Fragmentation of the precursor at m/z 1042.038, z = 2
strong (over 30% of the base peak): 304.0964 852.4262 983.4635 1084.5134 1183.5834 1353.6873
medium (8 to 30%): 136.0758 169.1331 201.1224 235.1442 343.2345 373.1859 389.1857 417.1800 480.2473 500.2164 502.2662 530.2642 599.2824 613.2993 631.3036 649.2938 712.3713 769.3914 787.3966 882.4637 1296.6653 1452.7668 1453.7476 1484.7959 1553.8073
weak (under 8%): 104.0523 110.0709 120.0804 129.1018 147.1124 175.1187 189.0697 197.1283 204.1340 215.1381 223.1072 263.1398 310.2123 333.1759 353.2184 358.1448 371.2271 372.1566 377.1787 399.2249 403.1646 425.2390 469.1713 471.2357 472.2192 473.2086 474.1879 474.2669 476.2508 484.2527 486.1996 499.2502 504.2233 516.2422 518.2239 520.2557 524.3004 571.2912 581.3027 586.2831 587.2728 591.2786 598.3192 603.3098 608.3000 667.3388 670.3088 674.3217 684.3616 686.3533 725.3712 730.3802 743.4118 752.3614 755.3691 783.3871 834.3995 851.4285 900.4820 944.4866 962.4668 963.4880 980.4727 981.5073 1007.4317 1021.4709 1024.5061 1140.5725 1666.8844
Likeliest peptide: GMDILTVGIVTMPFQFEGK
Conf.: firm
Modifications: none; Elemental formula: C95H151N21O27S2; Theoretical neutral mass: 2082.0530 Da; Share of listed intensity explained: 67%; Cleavages seen: 17 of 18; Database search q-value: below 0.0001; Precursor neutral mass: 2082.061 Da
Ion assignments:
mz,ion
147.1124,y1
204.1340,y2
333.1759,y3
480.2473,y4
608.3000,y5
755.3691,y6
852.4262,y7
983.4635,y8
1084.5134,y9
1183.5834,y10
1296.6653,y11
1353.6873,y12
1452.7668,y13
1553.8073,y14
1666.8844,y15
189.0697,b2
304.0964,b3
417.1800,b4
530.2642,b5
631.3036,b6
730.3802,b7
787.3966,b8
900.4820,b9
129.1018,y1-18
591.2786,y5-17
613.2993,b6-18
712.3713,b7-18
769.3914,b8-18
389.1857,a4
502.2662,a5
197.1283,int. LT-18
201.1224,int. TV
215.1381,int. LT
371.2271,int. LTVG
373.1859,int. PFQ
520.2557,int. PFQF
649.2938,int. PFQFE
104.0523,Imm-M
120.0804,Imm-F

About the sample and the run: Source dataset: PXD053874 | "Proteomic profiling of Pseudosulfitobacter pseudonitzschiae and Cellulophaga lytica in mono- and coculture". Species in the dataset: Cellulophaga lytica and Pseudosulfitobacter pseudonitzschiae. Sample conditions: material: cells from agar colonies; medium: RMAR agar (1.2% agar). Cleavage enzyme: trypsin. Instrument: Orbitrap Exploris 480; fragmentation: HCD.